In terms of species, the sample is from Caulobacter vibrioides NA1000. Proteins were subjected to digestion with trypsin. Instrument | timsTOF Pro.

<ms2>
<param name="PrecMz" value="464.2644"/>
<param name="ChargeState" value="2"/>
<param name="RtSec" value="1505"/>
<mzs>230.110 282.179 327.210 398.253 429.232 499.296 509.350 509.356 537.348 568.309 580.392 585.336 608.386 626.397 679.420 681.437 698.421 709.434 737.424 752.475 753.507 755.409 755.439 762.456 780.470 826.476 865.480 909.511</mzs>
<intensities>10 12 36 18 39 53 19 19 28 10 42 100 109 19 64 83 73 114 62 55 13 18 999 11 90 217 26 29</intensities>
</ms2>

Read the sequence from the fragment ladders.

Converting the precursor at m/z 464.2644 (2+) to neutral mass gives 926.514 Da.

y ladder, read from the C-terminal end, beginning with water plus a proton (19.018):
y(n) 429.232: +410.214 = unidentified residues
y(n) 585.336: +156.104 = R
y(n) 698.421: +113.085 = L/I
y(n) 755.439: +57.018 = G
y(n) 826.476: +71.037 = A
The gap from the last y ion to the whole peptide (MH+) is 101.05, which corresponds to T

b ladder, read from the N-terminal end, beginning with a proton (1.007):
b(n) 230.110: +229.103 = tentatively Q + T, order unknown
b(n) 499.296: +269.186 = tentatively L/I + R, order unknown
b(n) 709.434: +210.138 = tentatively L/I + P, order unknown
b(n) 780.470: +71.036 = A
Delta mass, final b ion to full peptide (MH+ minus water): 129.04 = E

So far the sequence reads TAGLR[210.138]AE, with masses in place of the unread parts. Read L as L or I.

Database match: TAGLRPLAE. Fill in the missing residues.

PL weighs 210.137, for the gap of 210.138.
Total: 926.519 Da calculated, 926.514 Da from the precursor.

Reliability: 99%
What each peak is: 429.232 y4 | 585.336 y5 | 698.421 y6 | 755.439 y7 | 826.476 y8 | 230.110 b3 | 499.296 b5 | 709.434 b7 | 780.470 b8 | 568.309 y5-17 | 737.424 y7-18 | 762.456 b8-18 | 681.437 a7 | 752.475 a8 | 282.179 internal PLA | 398.253 internal AGLR